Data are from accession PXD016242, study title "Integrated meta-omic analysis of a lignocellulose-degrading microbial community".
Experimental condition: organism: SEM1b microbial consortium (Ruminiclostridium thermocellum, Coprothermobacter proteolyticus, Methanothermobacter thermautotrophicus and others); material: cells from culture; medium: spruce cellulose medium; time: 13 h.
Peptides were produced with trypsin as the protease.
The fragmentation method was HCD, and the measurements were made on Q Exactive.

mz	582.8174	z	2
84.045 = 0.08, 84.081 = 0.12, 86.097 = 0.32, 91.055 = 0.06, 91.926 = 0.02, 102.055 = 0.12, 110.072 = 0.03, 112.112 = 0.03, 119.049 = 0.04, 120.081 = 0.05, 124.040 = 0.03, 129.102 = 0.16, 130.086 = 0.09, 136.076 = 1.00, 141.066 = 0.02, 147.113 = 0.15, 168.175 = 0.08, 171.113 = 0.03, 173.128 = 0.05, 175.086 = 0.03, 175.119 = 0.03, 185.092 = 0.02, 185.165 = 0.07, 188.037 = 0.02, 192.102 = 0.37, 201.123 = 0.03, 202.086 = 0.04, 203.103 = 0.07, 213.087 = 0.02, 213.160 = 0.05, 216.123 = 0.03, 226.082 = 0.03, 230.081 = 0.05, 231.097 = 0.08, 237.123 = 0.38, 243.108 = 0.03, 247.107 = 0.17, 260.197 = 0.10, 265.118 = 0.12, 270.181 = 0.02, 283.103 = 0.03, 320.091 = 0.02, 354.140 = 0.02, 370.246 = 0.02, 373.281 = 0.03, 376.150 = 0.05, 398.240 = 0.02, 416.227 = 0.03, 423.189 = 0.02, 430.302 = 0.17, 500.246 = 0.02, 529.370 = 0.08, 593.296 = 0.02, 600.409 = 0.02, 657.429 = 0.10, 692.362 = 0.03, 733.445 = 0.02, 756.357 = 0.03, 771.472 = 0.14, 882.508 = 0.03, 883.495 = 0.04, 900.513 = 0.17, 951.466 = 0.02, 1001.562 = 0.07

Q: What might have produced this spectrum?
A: YTENGAVGLLK
Reliability: firm, 99%

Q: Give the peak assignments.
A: Imm-E-H2O = 84.045, Imm-K-NH3 = 84.081, Imm-L/I = 86.097, Imm-E = 102.055, y1-H2O = 129.102, y1-NH3 = 130.086, Imm-Y = 136.076, y1 = 147.113, internal AV = 171.113, internal TE-CO = 203.103, internal TE-H2O = 213.087, internal TE = 231.097, a2 = 237.123, internal NGA = 243.108, b2-H2O = 247.107, y2 = 260.197, b2 = 265.118, internal VGL = 270.181, y3 = 373.281, b3-H2O = 376.150, y4 = 430.302, y5 = 529.370, y6 = 600.409, y7 = 657.429, y8 = 771.472, y9-H2O = 882.508, y9-NH3 = 883.495, y9 = 900.513, y10 = 1001.562

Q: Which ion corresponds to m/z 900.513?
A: At m/z 900.513: y9, corresponding to the last 9 residues (ENGAVGLLK), charge 1+.